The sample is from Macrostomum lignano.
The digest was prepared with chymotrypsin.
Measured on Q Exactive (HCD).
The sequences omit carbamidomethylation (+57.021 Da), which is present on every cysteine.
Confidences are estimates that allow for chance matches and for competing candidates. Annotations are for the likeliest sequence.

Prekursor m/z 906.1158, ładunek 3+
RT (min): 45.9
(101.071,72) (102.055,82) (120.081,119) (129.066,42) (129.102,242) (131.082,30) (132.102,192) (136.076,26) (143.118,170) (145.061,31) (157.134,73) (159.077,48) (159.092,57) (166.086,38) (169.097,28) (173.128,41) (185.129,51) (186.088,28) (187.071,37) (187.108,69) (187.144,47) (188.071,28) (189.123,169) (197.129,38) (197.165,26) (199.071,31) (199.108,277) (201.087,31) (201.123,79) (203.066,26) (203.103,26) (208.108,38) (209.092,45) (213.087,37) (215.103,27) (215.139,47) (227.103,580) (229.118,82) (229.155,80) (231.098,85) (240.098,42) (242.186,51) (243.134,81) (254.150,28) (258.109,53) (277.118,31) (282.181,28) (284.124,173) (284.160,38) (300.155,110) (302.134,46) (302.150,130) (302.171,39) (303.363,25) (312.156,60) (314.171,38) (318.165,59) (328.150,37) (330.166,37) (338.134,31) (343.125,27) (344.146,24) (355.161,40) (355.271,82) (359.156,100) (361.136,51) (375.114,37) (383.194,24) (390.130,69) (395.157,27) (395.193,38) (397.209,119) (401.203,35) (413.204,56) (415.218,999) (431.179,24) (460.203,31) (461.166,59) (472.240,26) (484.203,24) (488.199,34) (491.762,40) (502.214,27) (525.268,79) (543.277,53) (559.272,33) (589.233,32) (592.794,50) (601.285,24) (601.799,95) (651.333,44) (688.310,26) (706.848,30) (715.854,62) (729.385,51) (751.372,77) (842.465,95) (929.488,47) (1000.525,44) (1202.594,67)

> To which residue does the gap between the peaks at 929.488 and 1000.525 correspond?
A gap of 71.037 fits alanine (A), residue mass 71.037.

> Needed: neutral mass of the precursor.
2715.326 Da [(m/z − 1.00728) × 3].

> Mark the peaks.
101.071 imm Q, 102.055 imm E, 132.102 y1, 189.123 y2, 242.186 b2, 284.124 int(PEG), 284.160 int(SLT-H2O), 300.155 y3-H2O, 302.134 int(SDV), 302.171 int(SLT), 312.156 int(LES-H2O), 314.171 int(EAL), 318.165 y3, 330.166 int(LES), 344.146 int(DDI), 355.161 int(EQP), 355.271 b3, 359.156 int(TEQ), 361.136 int(SASD), 375.114 int(GSDD), 397.209 y4-H2O, 401.203 int(ALES), 415.218 y4, 431.179 int(SDDI), 472.240 int(LTEQ), 484.203 int(EQPE), 491.762 b10-H2O(2+), 525.268 y5-H2O, 543.277 y5, 592.794 b12-H2O(2+), 601.799 b12(2+), 651.333 b13(2+), 706.848 b14-H2O(2+), 715.854 b14(2+), 729.385 b7, 751.372 b15(2+), 842.465 b8, 929.488 b9, 1000.525 b10, 1202.594 b12

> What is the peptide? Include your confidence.
KLIGSDDISASDVEALESLTEQPEGL (0.99)

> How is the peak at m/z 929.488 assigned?
At m/z 929.488: b9, corresponding to the first 9 residues (KLIGSDDIS), charge 1+.

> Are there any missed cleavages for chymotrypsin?
3, on the C-terminal side of L2, L16 and L19.